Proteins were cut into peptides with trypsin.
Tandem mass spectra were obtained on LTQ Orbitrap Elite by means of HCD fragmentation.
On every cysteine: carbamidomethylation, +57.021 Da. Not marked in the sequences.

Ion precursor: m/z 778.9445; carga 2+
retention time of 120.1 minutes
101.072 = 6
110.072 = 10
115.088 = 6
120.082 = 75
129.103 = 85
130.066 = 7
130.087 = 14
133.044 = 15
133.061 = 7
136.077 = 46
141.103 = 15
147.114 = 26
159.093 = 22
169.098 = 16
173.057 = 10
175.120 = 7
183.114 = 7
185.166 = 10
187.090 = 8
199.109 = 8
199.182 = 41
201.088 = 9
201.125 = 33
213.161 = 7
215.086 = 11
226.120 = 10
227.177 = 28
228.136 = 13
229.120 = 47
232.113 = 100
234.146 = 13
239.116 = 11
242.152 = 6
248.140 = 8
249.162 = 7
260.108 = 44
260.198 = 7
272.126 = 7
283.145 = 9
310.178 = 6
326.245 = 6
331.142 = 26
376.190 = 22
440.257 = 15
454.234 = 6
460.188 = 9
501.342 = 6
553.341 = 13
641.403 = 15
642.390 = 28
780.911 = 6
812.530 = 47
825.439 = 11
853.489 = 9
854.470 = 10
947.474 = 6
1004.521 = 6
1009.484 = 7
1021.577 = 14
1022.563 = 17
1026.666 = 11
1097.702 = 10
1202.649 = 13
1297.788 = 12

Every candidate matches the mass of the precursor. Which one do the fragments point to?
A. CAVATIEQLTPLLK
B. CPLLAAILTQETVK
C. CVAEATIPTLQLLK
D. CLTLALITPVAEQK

CVAEATIPTLQLLK (C). Matching the b and y ions to the spectrum gives 4 for A, 1 for B, 10 for C and 2 for D.

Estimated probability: 99%
Labelled peaks:
ion	m/z
y1	147.114
y2	260.198
y4	501.342
y7	812.530
y9	1026.666
y10	1097.702
y12	1297.788
b2	260.108
b3	331.142
b4	460.188
y1-H2O	129.103
y1-NH3	130.087
a1	133.044
a2	232.113
internal-AEA	272.126
internal-PTLQ	440.257
internal-PTLQL	553.341
imm(Q)	101.072